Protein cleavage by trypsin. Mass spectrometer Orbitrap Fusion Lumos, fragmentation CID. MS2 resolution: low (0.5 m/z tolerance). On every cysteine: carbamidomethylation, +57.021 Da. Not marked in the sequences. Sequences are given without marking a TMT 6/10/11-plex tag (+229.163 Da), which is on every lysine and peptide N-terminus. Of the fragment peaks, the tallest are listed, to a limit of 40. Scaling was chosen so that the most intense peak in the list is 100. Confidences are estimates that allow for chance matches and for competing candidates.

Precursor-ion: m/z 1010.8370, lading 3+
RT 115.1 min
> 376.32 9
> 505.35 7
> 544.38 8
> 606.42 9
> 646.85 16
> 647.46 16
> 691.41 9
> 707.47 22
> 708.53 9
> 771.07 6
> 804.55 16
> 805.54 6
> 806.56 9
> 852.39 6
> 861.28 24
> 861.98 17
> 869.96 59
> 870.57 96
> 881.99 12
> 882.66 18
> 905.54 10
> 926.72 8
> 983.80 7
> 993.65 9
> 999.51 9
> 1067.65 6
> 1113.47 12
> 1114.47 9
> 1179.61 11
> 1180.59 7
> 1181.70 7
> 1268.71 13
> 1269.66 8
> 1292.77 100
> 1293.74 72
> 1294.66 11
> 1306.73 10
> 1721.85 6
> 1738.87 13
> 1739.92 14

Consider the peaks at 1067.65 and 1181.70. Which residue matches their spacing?
Observed 114.05, residue mass 114.04, matched to asparagine (N).

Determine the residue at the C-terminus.
Lysine (K).

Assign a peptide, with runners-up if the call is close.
{"NAEFLTCNIPTSNASNNM[Oxidation]VTTEK": "secure, 99%"}

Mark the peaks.
1292.77 (b9), 1293.74 (b9 isotope), 869.96 (y14 2+), 707.47 (y4), 646.85 (b9 2+), 804.55 (b5), 1739.92 (y14 isotope), 1268.71 (y9), 1738.87 (y14), 881.99 (b14 2+), 1179.61 (b8), 905.54 (b6), 708.53 (y4 isotope), 376.32 (y1), 606.42 (y3), 691.41 (b4), 806.56 (y5), 1269.66 (y9 isotope), 544.38 (b3), 926.72 (y15 2+), 983.80 (y16 2+), 1180.59 (b8 isotope), 505.35 (y2), 1181.70 (y8), 1067.65 (y7), 771.07 (y12 2+), 1721.85 (y14-NH3), 805.54 (b5 isotope)

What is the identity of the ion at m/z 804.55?
The annotation at m/z 804.55 is b5, which stands for the first 5 residues (NAEFL), charge 1+.

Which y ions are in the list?
y1, y2, y3, y4, y5, y7, y8, y9, y12, y14, y15 and y16.

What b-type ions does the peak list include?
b3, b4, b5, b6, b8, b9 and b14.